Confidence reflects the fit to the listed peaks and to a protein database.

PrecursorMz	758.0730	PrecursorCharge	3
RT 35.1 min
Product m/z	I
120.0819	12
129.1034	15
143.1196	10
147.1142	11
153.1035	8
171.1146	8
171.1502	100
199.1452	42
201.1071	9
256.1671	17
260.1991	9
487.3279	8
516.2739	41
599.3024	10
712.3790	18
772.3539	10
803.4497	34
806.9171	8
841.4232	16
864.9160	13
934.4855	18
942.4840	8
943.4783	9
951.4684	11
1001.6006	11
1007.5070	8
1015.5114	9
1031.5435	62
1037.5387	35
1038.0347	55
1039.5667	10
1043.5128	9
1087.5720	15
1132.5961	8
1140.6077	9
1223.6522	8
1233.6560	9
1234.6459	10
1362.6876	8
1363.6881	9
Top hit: VVGLQYHLETTPMGMQNLIK
Match confidence: confident, 99%
Runners-up: none in contention
Molecular formula: C101H166N26O29S2 | Precursor mass error: +9.5 ppm | Intensity explained: 75% | Bond coverage: 12 of 19 | Protein: Type 1 glutamine amidotransferase (C3Y92_16635, A0A4P6HNG6) | Precursor neutral mass: 2271.197 Da
What each peak is:
147.1142  y1
260.1991  y2
487.3279  y4
803.4497  y7
934.4855  y8
1031.5435  y9
516.2739  y9(2+)
1132.5961  y10
1233.6560  y11
1362.6876  y12
806.9171  y14(2+)
1037.5387  y18(2+)
199.1452  b2
256.1671  b3
1039.5667  b9
1140.6077  b10
129.1034  y1-18
943.4783  y16-18(2+)
1223.6522  b11-18
171.1502  a2
143.1196  int. GL-28
171.1146  int. GL
1038.0347  y18(2+) M+1
1363.6881  y12 M+1

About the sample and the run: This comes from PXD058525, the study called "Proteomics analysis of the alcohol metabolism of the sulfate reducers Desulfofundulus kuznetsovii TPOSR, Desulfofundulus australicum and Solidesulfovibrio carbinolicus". The sample: material: cells; genotype: wild type; treatment: electron donor: methanol; dose: 20 mM; medium: sulfate basal medium with cobalt and vitamin B12; time: mid-exponential phase. Protein digestion was performed with trypsin. Recorded with HCD fragmentation (instrument: Orbitrap Exploris 480).